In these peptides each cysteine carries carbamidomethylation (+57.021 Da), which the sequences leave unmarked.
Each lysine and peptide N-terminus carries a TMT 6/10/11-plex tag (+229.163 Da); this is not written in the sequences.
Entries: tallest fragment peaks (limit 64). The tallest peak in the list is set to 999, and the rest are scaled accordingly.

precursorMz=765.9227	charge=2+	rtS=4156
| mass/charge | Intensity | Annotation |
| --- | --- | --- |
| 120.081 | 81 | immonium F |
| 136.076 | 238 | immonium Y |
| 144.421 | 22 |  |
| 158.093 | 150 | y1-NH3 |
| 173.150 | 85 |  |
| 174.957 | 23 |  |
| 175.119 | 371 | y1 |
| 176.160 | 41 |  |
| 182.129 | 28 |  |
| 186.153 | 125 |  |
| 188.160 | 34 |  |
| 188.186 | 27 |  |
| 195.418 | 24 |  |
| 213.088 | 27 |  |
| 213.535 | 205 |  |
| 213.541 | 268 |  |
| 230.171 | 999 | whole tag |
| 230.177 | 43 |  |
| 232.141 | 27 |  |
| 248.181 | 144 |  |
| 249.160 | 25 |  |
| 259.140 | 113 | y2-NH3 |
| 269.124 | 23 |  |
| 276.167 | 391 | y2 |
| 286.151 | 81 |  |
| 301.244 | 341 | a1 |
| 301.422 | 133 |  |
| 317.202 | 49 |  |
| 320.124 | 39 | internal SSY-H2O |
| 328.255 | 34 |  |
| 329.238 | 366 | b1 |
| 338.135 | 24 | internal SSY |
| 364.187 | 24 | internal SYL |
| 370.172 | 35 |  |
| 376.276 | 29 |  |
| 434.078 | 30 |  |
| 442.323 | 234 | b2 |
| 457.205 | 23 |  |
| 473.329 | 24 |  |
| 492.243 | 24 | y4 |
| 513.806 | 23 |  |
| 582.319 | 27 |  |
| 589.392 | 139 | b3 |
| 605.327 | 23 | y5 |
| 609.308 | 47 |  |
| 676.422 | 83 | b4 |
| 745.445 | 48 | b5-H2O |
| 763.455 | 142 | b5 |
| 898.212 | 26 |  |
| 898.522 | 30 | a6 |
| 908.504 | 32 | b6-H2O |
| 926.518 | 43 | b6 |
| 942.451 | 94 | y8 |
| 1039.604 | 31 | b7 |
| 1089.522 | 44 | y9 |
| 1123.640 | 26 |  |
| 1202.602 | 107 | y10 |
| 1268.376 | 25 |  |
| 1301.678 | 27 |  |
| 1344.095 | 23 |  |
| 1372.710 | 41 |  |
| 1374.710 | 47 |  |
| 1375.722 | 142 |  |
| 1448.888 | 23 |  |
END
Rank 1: VLFSSYLSETR (confidence 0.99)
Mods: only the fixed ones
Formula: C67[13C]4H112N15[15N]O21
Calculated monoisotopic mass: 1529.8292 Da
Mass error: +1.0 ppm
Matched intensity: 67%
Bond coverage: 9 of 10
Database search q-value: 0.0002
Source protein: Epiplakin (Eppk1, Q8R0W0)
Organism: Mus musculus
Observed mass: 1529.831 Da

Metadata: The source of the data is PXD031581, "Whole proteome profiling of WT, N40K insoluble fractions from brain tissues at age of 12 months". Source species: Mus musculus. Experimental condition: run type: fraction series; material: hippocampus; time: 12 months of age; extract: RIPA-insoluble fraction (8 M urea, 2% SDS); tmt mix: wild type and N40K transgenic; fraction: 36. The proteins were cleaved with trypsin. MS2 spectra: HCD, acquired on Q Exactive HF.